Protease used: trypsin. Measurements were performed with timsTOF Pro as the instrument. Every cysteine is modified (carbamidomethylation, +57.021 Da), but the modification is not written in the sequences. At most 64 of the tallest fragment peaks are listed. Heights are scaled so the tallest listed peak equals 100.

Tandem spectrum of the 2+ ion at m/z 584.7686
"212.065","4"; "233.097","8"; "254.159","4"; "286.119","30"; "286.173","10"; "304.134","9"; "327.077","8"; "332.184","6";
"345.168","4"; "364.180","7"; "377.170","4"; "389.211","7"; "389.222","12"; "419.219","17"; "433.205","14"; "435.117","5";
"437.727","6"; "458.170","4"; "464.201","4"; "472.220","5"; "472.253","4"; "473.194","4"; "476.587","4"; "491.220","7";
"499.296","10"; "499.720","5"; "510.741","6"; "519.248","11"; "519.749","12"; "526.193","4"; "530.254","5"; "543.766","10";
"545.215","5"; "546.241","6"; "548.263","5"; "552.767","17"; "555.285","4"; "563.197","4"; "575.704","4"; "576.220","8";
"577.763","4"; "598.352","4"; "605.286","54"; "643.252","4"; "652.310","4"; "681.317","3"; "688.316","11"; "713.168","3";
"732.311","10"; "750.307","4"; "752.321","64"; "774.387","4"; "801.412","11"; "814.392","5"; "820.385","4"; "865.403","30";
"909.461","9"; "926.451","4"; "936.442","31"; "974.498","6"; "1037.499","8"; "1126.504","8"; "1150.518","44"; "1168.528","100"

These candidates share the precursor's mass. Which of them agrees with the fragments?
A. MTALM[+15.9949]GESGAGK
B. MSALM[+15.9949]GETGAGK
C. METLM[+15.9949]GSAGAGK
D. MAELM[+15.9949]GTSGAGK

A fits best. Series b and y, matched ions: 12 for A, 2 for B, 2 for C and 4 for D.

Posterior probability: 0.99
Matched peaks: 233.097 [b_2]; 286.119 [b_3-18]; 286.173 [int. TAL]; 304.134 [b_3]; 419.219 [y_5]; 433.205 [y_9^2]; 510.741 [y_11-17^2]; 519.248 [y_11^2]; 519.749 [y_11^2 M+1]; 530.254 [y_6-18]; 546.241 [b_5-18]; 548.263 [y_6]; 552.767 [prec-64^2]; 605.286 [y_7]; 732.311 [b_7-18]; 750.307 [b_7]; 752.321 [y_8]; 865.403 [y_9]; 936.442 [y_10]; 1037.499 [y_11]; 1168.528 [prec]